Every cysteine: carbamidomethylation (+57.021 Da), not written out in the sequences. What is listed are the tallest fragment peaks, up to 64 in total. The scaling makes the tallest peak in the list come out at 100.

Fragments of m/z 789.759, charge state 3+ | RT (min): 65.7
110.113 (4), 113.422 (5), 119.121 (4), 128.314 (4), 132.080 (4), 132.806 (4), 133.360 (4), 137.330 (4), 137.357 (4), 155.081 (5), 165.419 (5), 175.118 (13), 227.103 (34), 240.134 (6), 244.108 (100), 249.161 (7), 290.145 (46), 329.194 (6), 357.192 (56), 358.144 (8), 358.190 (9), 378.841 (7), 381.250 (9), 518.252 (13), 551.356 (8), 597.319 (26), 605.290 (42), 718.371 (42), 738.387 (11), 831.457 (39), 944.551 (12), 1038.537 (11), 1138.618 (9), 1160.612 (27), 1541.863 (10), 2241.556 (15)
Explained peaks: y1 at 175.118 | y2 at 290.145 | y4 at 518.252 | y5 at 605.290 | y6 at 718.371 | y7 at 831.457 | y10 at 1160.612 | b2 at 244.108 | b3 at 357.192 | a3 at 329.194 | internal PG at 155.081 | internal PE at 227.103 | internal PEM at 358.144 | internal PGLI at 381.250 | internal PGLITD at 597.319
Rank 1: GWLLPEMPGLITDILLSLDDR
Assignment confidence: 99%
Could also be: n/a
Modified residues: none
Theoretical neutral mass: 2366.2556 Da
Protein match: Methanethiol oxidase (SELENBP1, Q13228)
Position in protein: 300-320
Protein's organism: Homo sapiens
Measured neutral mass: 2366.255 Da
Residues whose order the peaks leave open: G1-W2, L4-I11, T12-I14, L18-D19

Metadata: Origin (species): Homo sapiens. Proteolysis: trypsin. Fragment ions were generated by HCD.